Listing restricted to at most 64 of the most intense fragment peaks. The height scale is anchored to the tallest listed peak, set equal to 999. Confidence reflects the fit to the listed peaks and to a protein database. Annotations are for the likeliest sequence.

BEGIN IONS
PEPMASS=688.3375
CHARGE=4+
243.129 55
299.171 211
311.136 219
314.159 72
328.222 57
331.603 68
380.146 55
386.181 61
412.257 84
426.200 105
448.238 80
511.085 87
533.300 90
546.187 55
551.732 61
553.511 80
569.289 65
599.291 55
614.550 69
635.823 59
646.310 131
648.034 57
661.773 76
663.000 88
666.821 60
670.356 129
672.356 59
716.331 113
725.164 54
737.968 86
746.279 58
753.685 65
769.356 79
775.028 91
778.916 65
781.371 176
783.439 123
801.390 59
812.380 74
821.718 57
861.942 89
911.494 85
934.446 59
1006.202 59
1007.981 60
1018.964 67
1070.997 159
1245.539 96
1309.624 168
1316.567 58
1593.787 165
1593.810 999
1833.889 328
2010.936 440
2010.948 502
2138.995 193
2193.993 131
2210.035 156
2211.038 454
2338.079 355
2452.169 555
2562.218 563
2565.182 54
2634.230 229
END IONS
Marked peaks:
533.300  y_5
670.356  y_6
783.439  y_7
911.494  y_8
1593.810  y_14
861.942  y_15++
2010.936  y_17
2138.995  y_18
2210.035  y_19
2452.169  y_21
299.171  b_3
412.257  b_4
1833.889  y_16-NH3
2562.218  y_22-H2O
2634.230  y_23-NH3
426.200  D[Dehydrated]TVQ internal
Putative IDs:
1. VAQLEAQC[Carbamidomethyl]QEPC[Carbamidomethyl]KD[Dehydrated]TVQIHDITGK (0.25)
2. VAQLEAQC[Carbamidomethyl]QEPC[Carbamidomethyl]KDT[Dehydrated]VQIHDITGK (0.10)
3. other (0.65)
The fragments leave the site open.

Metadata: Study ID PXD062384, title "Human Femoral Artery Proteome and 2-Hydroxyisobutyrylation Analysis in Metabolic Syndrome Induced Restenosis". The biological source of the sample is Homo sapiens. The peptides result from digestion with trypsin. The measurements were made on timsTOF Pro. Processing: isotope clusters collapsed and converted to charge 1; other peaks left as measured.